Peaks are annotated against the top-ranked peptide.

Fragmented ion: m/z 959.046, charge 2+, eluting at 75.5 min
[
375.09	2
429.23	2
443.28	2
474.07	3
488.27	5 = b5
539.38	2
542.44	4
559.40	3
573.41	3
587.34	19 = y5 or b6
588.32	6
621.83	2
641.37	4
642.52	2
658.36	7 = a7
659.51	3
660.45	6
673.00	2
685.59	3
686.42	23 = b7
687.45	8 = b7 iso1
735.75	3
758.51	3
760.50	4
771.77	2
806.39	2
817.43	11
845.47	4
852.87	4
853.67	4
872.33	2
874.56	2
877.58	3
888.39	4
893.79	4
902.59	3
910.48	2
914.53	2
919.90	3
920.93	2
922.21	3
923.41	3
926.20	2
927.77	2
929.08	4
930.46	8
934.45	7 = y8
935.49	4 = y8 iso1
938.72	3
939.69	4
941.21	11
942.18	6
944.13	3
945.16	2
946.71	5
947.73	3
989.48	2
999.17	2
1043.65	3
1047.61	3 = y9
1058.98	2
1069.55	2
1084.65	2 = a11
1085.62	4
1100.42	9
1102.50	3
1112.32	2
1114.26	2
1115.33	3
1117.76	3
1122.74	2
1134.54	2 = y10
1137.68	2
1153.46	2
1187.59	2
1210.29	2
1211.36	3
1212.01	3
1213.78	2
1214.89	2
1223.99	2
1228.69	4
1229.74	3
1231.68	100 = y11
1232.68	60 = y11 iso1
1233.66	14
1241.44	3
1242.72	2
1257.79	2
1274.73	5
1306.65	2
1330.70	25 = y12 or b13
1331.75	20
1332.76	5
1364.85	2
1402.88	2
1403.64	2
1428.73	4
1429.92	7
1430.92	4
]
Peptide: LVFGAVVPSLEAFALVER
Assignment confidence: fairly high, 95%
Could also be: -
Modified residues: none; Formula: C91H145N21O24; Share of listed intensity explained: 46%; Backbone bonds with an ion: 5 of 17; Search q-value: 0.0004; Observed mass: 1916.077 Da

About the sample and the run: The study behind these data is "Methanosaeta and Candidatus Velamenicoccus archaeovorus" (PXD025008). Experimental condition: run type: fraction series; organism: Methanosaeta and Candidatus Velamenicoccus archaeovorus (enrichment culture); material: cells; medium: methanogenic medium with limonene as carbon source; extract: 10 000 S pellet (10kS cells); fraction: gel slice 01. The sample was digested using trypsin. Fragmentation by CID; spectra measured on LTQ Orbitrap Velos. Fragments were measured at unit resolution, so match them within 0.5 m/z.